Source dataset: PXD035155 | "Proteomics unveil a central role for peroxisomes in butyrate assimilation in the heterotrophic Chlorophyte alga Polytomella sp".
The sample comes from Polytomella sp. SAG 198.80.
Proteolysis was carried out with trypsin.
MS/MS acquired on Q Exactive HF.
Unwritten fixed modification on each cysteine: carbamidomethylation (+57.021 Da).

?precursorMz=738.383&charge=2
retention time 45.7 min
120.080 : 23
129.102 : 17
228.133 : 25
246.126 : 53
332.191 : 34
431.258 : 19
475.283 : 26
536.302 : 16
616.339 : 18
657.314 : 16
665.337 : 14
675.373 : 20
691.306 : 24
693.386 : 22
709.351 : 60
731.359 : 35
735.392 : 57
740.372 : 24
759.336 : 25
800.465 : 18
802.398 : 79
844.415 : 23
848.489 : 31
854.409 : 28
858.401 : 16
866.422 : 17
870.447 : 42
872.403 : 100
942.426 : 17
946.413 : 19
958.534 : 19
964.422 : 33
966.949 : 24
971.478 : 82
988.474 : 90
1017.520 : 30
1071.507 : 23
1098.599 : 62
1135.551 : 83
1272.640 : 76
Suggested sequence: GGLIFWADNAVGAGK
Confidence: confident
Mods: none | Elemental formula: C68H102N18O19 | Backbone bonds with an ion: 9 of 14 | Protein match: 3-hydroxyacyl-CoA dehydrogenase (PPAR00522_LOCUS4198, A0A7S0UTE4) | Location: 677-691 | Observed mass: 1474.751 Da | Residues whose order the peaks leave open: G1-L3, N9-A10, G12-A13, G14-K15
What each peak is: [(332.191, "y4"), (431.258, "y5"), (616.339, "y7"), (731.359, "y8"), (802.398, "y9"), (988.474, "y10"), (1135.551, "y11"), (228.133, "b3"), (1272.640, "b13"), (129.102, "y1-H2O"), (120.080, "imm. F")]